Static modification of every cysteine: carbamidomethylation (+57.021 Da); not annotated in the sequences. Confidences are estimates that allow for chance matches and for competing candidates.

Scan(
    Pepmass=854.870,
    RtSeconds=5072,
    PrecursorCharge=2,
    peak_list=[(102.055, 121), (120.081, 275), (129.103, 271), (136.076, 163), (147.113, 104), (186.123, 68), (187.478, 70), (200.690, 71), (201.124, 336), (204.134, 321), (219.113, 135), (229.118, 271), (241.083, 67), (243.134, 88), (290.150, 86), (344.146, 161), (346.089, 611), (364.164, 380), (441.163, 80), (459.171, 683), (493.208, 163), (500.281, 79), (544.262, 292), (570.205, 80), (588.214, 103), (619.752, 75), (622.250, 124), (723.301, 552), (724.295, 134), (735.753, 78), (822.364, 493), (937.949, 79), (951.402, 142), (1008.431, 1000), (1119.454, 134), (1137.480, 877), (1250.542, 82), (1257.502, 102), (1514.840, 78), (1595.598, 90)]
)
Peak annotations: 147.113: y1 +K, 204.134: y2 +G, 364.164: y3 +C, 493.208: y4 +E, 622.250: y5 +E, 723.301: y6 +T, 822.364: y7 +V, 951.402: y8 +E, 1008.431: y9 +G, 1137.480: y10 +E, 229.118: b2 +ID, 344.146: b3 +D, 459.171: b4 +D, 129.103: y1-H2O, 186.123: y2-H2O, 1119.454: y10-H2O, 441.163: b4-H2O, 201.124: a2, 243.134: LE internal, 346.089: DDD internal, 102.055: imm. E
Top candidate: IDDDLEGEVTEECGK
Confidence in the match: 99%
Other contenders: -
PTMs: only the fixed ones | Formula: C68H109N17O32S | Calculated monoisotopic mass: 1707.7145 Da | Matched intensity: 77% | Protein's organism: Homo sapiens | Neutral mass: 1707.725 Da | Residues the ladder does not order: I1-D2

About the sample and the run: The origin of the sample is Homo sapiens. Recorded for this sample: material: cell line. Peptides were fragmented with HCD.